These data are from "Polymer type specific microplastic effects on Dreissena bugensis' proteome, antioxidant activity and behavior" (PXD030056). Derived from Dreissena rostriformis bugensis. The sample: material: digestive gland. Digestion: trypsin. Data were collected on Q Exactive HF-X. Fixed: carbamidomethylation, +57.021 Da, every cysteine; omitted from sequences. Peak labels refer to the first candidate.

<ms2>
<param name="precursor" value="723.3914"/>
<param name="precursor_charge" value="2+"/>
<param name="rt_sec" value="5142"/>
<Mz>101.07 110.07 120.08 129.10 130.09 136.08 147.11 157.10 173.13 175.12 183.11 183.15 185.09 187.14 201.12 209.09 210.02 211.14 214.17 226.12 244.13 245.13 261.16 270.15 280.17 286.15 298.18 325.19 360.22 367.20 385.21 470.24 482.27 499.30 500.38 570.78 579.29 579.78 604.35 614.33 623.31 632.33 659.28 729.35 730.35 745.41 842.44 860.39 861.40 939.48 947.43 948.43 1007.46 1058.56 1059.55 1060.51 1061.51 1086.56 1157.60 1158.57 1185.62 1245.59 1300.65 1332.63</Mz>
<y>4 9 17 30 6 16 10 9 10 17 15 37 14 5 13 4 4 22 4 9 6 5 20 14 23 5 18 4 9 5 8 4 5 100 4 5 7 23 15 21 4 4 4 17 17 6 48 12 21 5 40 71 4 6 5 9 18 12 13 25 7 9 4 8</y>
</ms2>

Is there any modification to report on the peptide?
Negative.

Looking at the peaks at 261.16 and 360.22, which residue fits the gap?
It works out to 99.06, which fits valine (V) (residue mass 99.07).

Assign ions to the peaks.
{"147.11": "y1", "261.16": "y2", "360.22": "y3", "604.35": "y5", "614.33": "b6", "842.44": "b8", "939.48": "b9", "470.24": "b9^2", "1086.56": "b10", "1185.62": "b11", "129.10": "y1-H2O", "130.09": "y1-NH3", "244.13": "y2-NH3", "325.19": "b4-H2O", "101.07": "a2", "1058.56": "a10", "482.27": "RIDP internal", "120.08": "Imm-F"}

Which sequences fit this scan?
AGITDRIDPFVNK [98%]